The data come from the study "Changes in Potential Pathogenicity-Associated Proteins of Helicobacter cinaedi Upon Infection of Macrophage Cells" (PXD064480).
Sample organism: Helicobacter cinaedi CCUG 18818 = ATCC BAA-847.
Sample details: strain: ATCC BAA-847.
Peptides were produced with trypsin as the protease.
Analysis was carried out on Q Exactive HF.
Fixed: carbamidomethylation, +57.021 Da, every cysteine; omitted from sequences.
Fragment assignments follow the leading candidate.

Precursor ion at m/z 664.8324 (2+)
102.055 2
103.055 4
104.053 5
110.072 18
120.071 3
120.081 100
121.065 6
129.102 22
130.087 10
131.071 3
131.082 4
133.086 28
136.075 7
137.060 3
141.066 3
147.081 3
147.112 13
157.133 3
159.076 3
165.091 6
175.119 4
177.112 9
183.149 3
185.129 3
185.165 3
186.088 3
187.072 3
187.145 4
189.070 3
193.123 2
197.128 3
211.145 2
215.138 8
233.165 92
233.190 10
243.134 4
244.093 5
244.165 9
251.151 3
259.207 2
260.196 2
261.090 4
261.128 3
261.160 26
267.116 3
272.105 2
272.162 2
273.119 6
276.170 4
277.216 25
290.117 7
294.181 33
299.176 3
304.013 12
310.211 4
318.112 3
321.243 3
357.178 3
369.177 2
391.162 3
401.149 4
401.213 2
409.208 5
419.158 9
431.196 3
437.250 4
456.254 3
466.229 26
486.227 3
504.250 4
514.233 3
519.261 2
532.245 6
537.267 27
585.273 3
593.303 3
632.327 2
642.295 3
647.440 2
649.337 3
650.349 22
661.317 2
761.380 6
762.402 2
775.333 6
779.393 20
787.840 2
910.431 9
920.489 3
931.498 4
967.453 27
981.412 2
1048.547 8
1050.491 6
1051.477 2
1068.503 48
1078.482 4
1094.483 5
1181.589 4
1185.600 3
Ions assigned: 147.112 [y1+], 294.181 [y2+], 409.208 [y3+], 466.229 [y4+], 537.267 [y5+], 650.349 [y6+], 779.393 [y7+], 910.431 [y8+], 967.453 [y9+], 1068.503 [y10+], 1181.589 [y11+], 261.160 [b2+], 129.102 [y1-H2O+], 130.087 [y1-NH3+], 276.170 [y2-H2O+], 761.380 [y7-H2O+], 1050.491 [y10-H2O+], 1051.477 [y10-NH3+], 233.165 [a2+], 131.082 [int TG-CO], 141.066 [int TG-H2O], 157.133 [int LA-CO], 159.076 [int TG], 185.129 [int LA], 187.145 [int LT-CO], 189.070 [int GM], 197.128 [int LT-H2O], 215.138 [int LT], 243.134 [int EL], 244.093 [int AGD], 261.090 [int ME], 272.105 [int TGM-H2O], 272.162 [int LTG], 290.117 [int TGM], 318.112 [int GME], 357.178 [int LAGD], 391.162 [int AGDF], 419.158 [int TGME], 431.196 [int GMEL], 102.055 [E immonium], 104.053 [M immonium], 120.081 [F immonium]
Possible identities:
1. FLTGMELAGDFK	99%
Modifications: none | Chemical formula: C61H93N13O18S | Theoretical neutral mass: 1327.6482 Da | Precursor error: +1.5 ppm | Cleavages seen: 11 of 11 | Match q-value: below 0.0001 | Observed mass: 1327.650 Da | Order not fixed by the main ion series: none